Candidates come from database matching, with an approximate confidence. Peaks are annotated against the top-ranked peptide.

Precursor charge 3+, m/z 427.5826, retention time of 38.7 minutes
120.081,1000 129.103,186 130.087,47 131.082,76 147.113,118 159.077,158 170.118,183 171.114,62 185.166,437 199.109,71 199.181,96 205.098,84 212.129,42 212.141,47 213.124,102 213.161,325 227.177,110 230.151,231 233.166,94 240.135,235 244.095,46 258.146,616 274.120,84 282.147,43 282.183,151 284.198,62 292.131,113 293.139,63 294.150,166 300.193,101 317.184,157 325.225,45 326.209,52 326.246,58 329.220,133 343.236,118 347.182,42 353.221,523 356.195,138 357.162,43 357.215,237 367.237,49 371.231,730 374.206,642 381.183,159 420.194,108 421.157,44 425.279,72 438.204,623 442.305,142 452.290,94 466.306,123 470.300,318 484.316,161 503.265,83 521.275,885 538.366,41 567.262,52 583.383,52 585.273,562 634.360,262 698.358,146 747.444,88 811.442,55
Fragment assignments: y1 147.113; y2 294.150; y3 381.183; y4 438.204; y5 585.273; y5²⁺ 293.139; y6 698.358; y7 811.442; b2 213.161; b3 300.193; b4 371.231; b5 470.300; b6 583.383; y1-H2O 129.103; y1-NH3 130.087; y2-CH4SO 230.151; y3-CH4SO 317.184; y4-CH4SO 374.206; y4-H2O 420.194; y5-CH4SO 521.275; y5-H2O 567.262; y6-CH4SO 634.360; y7-CH4SO 747.444; b3-H2O 282.183; b4-H2O 353.221; b5-H2O 452.290; a2 185.166; a4 343.236; a5 442.305; int SA-CO 131.082; int SA 159.077; int AV 171.114; int LL-CO 199.181; int FG 205.098; int LL 227.177; int VSA-H2O 240.135; int VSA 258.146; int FGS-H2O 274.120; int AVL 284.198; int FGS 292.131; int VLL 326.246; int VSAV 357.215; immonium F 120.081
Interpretation: IVSAVLLFGSM(+15.99)K (99%)
Modified residues: oxidation on M11 | Theoretical neutral mass: 1279.7210 Da | Cleavages seen: 10 of 11 | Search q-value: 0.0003 | Observed mass: 1279.726 Da

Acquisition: Sample source (organism): Drosophila melanogaster. Recorded for this sample: strain: Schneider 2 (S2) cells; material: cultured cells; medium: Sf-900II serum-free medium. Proteins were cut into peptides with trypsin.